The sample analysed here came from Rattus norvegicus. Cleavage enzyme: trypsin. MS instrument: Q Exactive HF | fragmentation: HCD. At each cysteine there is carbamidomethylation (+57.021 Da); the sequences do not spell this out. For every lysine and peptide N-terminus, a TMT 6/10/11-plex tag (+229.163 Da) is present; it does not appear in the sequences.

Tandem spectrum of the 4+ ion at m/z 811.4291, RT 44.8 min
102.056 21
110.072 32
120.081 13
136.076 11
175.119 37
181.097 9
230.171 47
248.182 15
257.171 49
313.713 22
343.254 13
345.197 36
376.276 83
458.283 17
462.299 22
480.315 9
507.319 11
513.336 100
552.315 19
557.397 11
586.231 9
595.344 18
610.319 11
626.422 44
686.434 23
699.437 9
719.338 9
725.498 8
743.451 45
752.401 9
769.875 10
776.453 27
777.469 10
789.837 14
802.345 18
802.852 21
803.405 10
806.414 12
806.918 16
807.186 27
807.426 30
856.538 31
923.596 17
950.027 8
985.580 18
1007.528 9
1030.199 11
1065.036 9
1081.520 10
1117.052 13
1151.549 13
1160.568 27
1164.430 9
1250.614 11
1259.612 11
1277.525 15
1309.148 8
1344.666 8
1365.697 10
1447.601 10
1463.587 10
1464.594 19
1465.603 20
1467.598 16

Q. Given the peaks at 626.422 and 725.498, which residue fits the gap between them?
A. The spacing comes out at 99.076. That corresponds to valine (V), residue mass 99.068.

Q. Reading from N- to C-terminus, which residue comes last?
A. The residue is lysine (K).

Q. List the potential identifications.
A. LTLEGLEEDDDDDDKASPTVLHK (very strong)

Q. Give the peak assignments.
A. {"376.28": "y1", "513.34": "y2", "257.17": "y2^2+", "626.42": "y3", "313.71": "y3^2+", "725.50": "y4", "923.60": "y6", "462.30": "y6^2+", "480.32": "y9^3+", "777.47": "y10^2+", "595.34": "y12^3+", "950.03": "y13^2+", "1007.53": "y14^2+", "1065.04": "y15^2+", "1250.61": "y18^2+", "343.25": "b1", "557.40": "b3", "686.43": "b4", "743.45": "b5", "856.54": "b6", "985.58": "b7", "1344.67": "b10", "1081.52": "b15^2+", "1117.05": "b16^2+", "1160.57": "b17^2+", "1259.61": "b19^2+", "1309.15": "b20^2+", "1365.70": "b21^2+", "1151.55": "b17-H2O^2+", "806.92": "prec-H2O^4+", "807.19": "prec-NH3^4+", "102.06": "Imm-E", "110.07": "Imm-H", "230.17": "whole tag"}

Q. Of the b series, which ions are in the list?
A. b1, b3, b4, b5, b6, b7, b10, b15, b16, b17, b19, b20 and b21.

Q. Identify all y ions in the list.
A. y1, y2, y3, y4, y6, y9, y10, y12, y13, y14, y15 and y18.